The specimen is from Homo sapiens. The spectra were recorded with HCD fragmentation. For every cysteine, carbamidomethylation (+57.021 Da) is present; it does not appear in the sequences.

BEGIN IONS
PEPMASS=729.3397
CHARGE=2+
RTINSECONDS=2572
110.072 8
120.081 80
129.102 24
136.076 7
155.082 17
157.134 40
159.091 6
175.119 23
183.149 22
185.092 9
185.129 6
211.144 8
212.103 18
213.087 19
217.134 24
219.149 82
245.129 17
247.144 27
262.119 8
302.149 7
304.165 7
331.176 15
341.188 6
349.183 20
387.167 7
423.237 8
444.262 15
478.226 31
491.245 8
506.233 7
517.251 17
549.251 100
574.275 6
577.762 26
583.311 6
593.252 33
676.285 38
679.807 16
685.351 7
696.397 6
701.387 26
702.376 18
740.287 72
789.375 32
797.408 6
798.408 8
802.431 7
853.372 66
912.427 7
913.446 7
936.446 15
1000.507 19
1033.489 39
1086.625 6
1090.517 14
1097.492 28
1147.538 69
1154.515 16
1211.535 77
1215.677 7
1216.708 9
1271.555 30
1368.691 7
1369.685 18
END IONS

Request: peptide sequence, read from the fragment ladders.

Precursor record: m/z 729.3397 | charge 2+ | neutral mass 1456.665 Da.

The y ions, taken from the C-terminus, build up from water plus a proton (19.018):
y1 175.119: +156.101 = R
y3 349.183: +174.064 = maybe S + S
y4 478.226: +129.043 = E
y5 593.252: +115.026 = D
y6 740.287: +147.035 = M(+15.99)
y7 853.372: +113.085 = L/I
y9 1097.492: +244.120 = a gap that fits F + P, or L/I + M (order open)
y10 1154.515: +57.023 = G
y11 1211.535: +57.020 = G
MH+ - last y ion: 246.14 = a gap that fits F + V (order open)

b series | from N-terminus | start H+ (1.007):
b2 247.144: +246.137 = a gap that fits F + V (order open)
b3 304.165: +57.021 = G

The steps fix [246.137]GG[244.120]LM(ox)DE[174.064]R, where a mass stands for residues that they leave open. L stands for leucine or isoleucine, which have the same mass.

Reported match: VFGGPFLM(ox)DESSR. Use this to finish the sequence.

246.137 Da is VF, whose residues add up to 246.137.
244.120 Da is PF, whose residues add up to 244.121.
174.064 Da is SS, whose residues add up to 174.064.
The whole peptide comes to 1456.666 Da, against 1456.665 measured.

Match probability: 99%
Annotation:
  549.251 y9(2+)
  219.149 a2
  120.081 imm F
  1211.535 y11
  740.287 y6
  1147.538 y11-CH4SO
  853.372 y7
  1033.489 y9-CH4SO
  676.285 y6-CH4SO
  593.252 y5
  789.375 y7-CH4SO
  478.226 y4
  1097.492 y9
  247.144 b2
  577.762 y10(2+)
  217.134 int PF-CO
  175.119 y1
  349.183 y3
  212.103 int GGP
  245.129 int PF
  155.082 int GP
  517.251 y9-CH4SO(2+)
  1154.515 y10
  679.807 y12(2+)
  331.176 y3-H2O
  936.446 y8-CH4SO
  1090.517 y10-CH4SO
  262.119 int FGG
  304.165 b3
  302.149 int GPF